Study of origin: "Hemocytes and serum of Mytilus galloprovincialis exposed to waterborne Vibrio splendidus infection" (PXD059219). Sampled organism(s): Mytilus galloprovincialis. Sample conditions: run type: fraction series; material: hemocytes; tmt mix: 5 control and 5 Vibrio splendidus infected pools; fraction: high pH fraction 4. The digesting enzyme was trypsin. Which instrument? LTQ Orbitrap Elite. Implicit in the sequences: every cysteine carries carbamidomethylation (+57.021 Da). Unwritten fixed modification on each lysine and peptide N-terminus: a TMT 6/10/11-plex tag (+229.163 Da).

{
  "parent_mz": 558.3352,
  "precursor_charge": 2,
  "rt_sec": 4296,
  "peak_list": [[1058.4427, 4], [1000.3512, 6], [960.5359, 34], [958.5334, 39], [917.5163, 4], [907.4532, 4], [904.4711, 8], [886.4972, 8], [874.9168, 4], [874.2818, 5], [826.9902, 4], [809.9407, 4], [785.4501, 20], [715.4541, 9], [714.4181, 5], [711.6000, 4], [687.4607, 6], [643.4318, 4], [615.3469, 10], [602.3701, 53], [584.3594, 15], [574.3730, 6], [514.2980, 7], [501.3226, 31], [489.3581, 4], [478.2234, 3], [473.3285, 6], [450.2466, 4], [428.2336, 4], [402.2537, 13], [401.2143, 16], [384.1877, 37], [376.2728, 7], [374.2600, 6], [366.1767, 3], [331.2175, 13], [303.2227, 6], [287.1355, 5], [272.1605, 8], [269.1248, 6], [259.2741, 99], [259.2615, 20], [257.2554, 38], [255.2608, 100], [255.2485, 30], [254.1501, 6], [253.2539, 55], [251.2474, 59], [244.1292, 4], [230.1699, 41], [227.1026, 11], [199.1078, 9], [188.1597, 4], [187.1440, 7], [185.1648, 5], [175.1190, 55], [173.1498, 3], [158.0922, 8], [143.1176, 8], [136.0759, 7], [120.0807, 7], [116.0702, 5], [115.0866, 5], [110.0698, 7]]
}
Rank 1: TAVTIPER
Assignment confidence: 0.99
Modifications: only the fixed ones
Chemical formula: C46[13C]4H87N12[15N]O15
Theoretical neutral mass: 1114.6549 Da
Precursor error: +0.8 ppm
Explained intensity: 37%
Backbone bonds with an ion: 6 of 7
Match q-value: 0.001
Taxon: Mytilus galloprovincialis
Precursor neutral mass: 1114.656 Da
Order taken from the database: P6-E7
Ion assignments: {"175.12": "y1", "602.37": "b4", "230.17": "cleaved tag", "384.19": "y3-NH3", "501.32": "b3", "785.45": "y7", "401.21": "y3", "584.36": "b4-H2O", "402.25": "b2", "331.22": "b1", "615.35": "y5", "715.45": "b5", "158.09": "y1-NH3", "272.16": "internal AVT", "514.30": "y4", "574.37": "a4", "473.33": "a3", "254.15": "internal AVT-H2O", "374.26": "a2", "687.46": "a5", "303.22": "a1", "287.14": "y2-NH3", "714.42": "y6"}